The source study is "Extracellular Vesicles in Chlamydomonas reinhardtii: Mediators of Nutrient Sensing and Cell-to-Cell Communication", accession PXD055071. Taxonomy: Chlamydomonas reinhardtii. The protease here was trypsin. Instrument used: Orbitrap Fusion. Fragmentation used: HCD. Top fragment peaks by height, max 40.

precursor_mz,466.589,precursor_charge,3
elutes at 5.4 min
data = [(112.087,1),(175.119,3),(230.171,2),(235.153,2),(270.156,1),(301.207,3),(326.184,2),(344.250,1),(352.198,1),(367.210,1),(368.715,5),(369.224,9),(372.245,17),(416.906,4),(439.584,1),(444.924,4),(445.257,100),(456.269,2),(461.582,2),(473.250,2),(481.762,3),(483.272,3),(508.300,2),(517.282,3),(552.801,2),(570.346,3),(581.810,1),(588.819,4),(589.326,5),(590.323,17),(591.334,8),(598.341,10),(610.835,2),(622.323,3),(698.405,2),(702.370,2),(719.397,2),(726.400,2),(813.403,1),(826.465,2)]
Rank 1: (+229.16)-AAPEQM(+15.99)RPPR - near certain, 99%
Modified residues: a TMT 6/10/11-plex tag on the N-terminus and oxidation on M6
Chemical formula: C56[13C]4H101N18[15N]O17S
Intensity explained: 65%
Protein match: Beta-ureidopropionase (CHLRE_01g022650v5, A8HPY4)
Residues whose order the peaks leave open: P3-E4, M6-R7
Ions assigned: 445.257 p-CH4SO+++ | 372.245 b2 | 598.341 b4 | 369.224 y3 | 175.119 y1 | 570.346 a4 | 301.207 b1 | 508.300 y4-NH3 | 230.171 whole tag | 698.405 a5 | 726.400 b5 | 352.198 y3-NH3 | 112.087 imm. R-NH3 | 344.250 a2